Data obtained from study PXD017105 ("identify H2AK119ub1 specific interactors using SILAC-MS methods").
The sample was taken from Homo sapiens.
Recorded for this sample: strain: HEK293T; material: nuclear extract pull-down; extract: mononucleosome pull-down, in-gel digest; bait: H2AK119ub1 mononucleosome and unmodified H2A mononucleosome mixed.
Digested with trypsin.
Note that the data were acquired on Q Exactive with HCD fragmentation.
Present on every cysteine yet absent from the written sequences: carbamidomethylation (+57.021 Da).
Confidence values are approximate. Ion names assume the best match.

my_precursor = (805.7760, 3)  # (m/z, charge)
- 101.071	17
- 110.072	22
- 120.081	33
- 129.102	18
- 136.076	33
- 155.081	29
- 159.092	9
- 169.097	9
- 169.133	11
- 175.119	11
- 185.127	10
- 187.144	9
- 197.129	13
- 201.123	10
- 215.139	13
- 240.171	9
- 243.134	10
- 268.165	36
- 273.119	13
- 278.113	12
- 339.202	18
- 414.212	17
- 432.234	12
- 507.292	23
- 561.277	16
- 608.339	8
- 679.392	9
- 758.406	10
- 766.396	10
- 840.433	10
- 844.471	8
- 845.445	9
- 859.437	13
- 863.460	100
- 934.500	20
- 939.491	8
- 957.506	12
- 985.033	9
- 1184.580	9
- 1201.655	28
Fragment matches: 185.127 y1 +R[Label:13C(6)15N(4)], 507.292 y5, 608.339 y6 +T, 766.396 y8 +SA, 863.460 y9 +P, 432.234 y9^2, 934.500 y10 +A, 1201.655 y13 +PGL, 414.212 b3 +YIH, 561.277 b4 +F, 957.506 b8, 845.445 y9-H2O, 840.433 b7-H2O, 939.491 b8-H2O, 155.081 int PG, 169.097 int AP, 169.133 int PV-CO, 197.129 int PV, 201.123 int VT, 268.165 int PGL, 339.202 int APGL, 110.072 immonium H, 120.081 immonium F, 136.076 immonium Y
Candidates, best first:
#1 YIHFPVTVVSAPGLAPSATPGAPR[Label:13C(6)15N(4)] [90%]
Theoretical neutral mass: 2414.2986 Da
Precursor error: +3.1 ppm
Share of listed intensity explained: 74%